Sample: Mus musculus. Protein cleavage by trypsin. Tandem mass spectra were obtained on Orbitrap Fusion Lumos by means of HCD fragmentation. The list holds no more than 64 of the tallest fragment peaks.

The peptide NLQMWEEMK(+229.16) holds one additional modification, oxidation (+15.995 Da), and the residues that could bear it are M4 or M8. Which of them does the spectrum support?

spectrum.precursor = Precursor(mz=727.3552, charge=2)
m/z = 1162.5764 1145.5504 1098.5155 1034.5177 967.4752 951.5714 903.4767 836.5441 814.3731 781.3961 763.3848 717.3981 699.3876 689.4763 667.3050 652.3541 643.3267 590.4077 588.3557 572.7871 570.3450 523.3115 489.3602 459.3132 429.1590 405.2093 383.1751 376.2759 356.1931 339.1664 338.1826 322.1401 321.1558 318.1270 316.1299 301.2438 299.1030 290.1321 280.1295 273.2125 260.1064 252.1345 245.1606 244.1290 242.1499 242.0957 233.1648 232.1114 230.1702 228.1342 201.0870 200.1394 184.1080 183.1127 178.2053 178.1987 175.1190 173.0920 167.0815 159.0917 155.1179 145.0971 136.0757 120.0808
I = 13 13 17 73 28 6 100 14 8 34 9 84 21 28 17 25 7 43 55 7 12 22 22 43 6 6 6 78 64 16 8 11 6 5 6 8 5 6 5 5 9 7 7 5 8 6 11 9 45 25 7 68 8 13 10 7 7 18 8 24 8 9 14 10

Looking at y3 at 652.3541, y4 at 781.3961 and y5 at 967.4752, the match is with M8, not with M4. It is on M8, making the peptide NLQMWEEM(+15.99)K(+229.16).

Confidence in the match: 99%
Labelled peaks: {"y5-CH4SO": 903.4767, "y4-CH4SO": 717.3981, "y1": 376.2759, "y6-CH4SO": 1034.5177, "a2": 200.1394, "b3": 356.1931, "y3-CH4SO": 588.3557, "cleaved tag": 230.1702, "y2-CH4SO": 459.3132, "y4": 781.3961, "y5": 967.4752, "b2": 228.1342, "y3": 652.3541, "imm W": 159.0917, "y2": 523.3115, "y6": 1098.5155, "b3-NH3": 339.1664, "y7-CH4SO": 1162.5764, "y4-H2O": 763.3848, "b3-H2O": 338.1826}